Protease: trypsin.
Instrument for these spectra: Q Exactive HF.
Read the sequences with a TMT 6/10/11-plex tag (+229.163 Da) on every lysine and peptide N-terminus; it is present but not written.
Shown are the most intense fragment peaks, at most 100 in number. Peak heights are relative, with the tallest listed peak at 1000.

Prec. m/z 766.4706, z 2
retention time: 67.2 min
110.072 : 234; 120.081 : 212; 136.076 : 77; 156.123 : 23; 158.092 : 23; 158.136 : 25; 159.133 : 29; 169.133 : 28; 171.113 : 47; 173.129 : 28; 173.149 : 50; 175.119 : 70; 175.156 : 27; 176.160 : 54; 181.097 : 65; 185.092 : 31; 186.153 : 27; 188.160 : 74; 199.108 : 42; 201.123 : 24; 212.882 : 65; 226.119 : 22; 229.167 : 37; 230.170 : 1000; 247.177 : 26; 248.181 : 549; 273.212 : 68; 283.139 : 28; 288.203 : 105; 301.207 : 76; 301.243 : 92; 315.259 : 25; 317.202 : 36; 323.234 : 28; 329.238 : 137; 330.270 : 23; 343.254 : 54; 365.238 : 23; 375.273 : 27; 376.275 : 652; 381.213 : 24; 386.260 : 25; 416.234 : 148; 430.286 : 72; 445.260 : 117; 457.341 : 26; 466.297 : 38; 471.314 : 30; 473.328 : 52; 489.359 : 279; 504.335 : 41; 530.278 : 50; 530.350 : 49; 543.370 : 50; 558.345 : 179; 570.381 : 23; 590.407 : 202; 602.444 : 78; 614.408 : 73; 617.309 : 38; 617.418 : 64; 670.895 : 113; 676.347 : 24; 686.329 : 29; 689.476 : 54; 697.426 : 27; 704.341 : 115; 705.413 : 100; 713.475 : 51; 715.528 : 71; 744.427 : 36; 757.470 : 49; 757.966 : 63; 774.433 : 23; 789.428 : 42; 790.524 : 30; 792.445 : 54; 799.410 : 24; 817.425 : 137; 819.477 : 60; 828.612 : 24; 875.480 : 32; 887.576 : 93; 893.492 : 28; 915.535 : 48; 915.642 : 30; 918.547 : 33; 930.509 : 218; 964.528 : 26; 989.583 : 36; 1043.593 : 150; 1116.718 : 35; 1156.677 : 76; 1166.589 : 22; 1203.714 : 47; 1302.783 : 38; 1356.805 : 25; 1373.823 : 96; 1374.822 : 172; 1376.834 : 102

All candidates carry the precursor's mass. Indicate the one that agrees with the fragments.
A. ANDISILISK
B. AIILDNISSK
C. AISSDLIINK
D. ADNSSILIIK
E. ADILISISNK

It is D, ADNSSILIIK. Matches (b and y ions) = 5 for A, 3 for B, 3 for C, 16 for D and 5 for E.

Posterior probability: 0.99
Assigned peaks:
ion	m/z
intact tag	230.170
y1+	376.275
y2+	489.359
b7+	930.509
b8+	1043.593
b2+	416.234
b6+	817.425
b5+	704.341
y3+	602.444
b1+	301.207
b9+	1156.677
y4+	715.528
a1+	273.212
precursor-NH3++	757.966
b3+	530.278
precursor-H2O++	757.470
a6+	789.428
b4+	617.309
y8+	1116.718
y6+	915.642
b5-H2O+	686.329
b6-H2O+	799.410
y5+	828.612
a5+	676.347
Looks chimeric with: SQIFSTASDNQPTVTIK/3 at m/z 765.75, with b2+ 445.260, b3+ 558.345, y3+ 590.407, y4+ 689.476, b4+ 705.413, y5+ 790.524, b5+ 792.445, y6+ 887.576, b6+ 893.492, b7+ 964.528, b9+ 1166.589